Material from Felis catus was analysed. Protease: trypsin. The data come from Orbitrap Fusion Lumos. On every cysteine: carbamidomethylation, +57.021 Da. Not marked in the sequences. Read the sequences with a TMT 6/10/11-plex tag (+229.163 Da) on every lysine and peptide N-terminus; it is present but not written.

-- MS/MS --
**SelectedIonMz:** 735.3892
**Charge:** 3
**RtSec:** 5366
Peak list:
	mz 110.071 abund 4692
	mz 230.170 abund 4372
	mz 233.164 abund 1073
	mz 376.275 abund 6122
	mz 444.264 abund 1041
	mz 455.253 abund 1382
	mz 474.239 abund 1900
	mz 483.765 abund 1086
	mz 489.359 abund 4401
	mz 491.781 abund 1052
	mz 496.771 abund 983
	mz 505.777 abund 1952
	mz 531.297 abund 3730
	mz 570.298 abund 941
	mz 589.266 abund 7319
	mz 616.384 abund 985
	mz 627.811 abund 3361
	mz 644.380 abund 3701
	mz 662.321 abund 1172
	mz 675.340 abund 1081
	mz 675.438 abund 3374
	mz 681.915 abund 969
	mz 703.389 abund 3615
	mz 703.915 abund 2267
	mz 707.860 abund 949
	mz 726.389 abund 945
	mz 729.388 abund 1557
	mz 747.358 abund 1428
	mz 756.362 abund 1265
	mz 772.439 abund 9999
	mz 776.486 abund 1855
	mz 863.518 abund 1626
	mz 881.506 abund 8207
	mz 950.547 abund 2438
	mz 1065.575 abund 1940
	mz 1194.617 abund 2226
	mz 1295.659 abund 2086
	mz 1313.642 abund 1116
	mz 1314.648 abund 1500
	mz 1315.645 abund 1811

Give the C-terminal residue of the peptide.
K (lysine).

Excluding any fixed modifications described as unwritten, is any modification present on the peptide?
No.

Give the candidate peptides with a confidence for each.
DVSIQHTEDSSTWLK
Conf.: very strong, 99%

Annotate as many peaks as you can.
110.071 is imm(H), 230.170 is whole tag, 376.275 is y1, 444.264 is b2, 455.253 is b6++, 489.359 is y2, 496.771 is b7-H2O++, 505.777 is b7++, 531.297 is b3, 570.298 is b8++, 616.384 is a4, 627.811 is b9++, 644.380 is b4, 662.321 is b10-H2O++, 675.438 is y3, 707.860 is y10-H2O++, 729.388 is precursor-H2O+++, 756.362 is b12-H2O++, 772.439 is b5, 776.486 is y4, 863.518 is y5, 950.547 is y6, 1065.575 is y7, 1194.617 is y8, 1295.659 is y9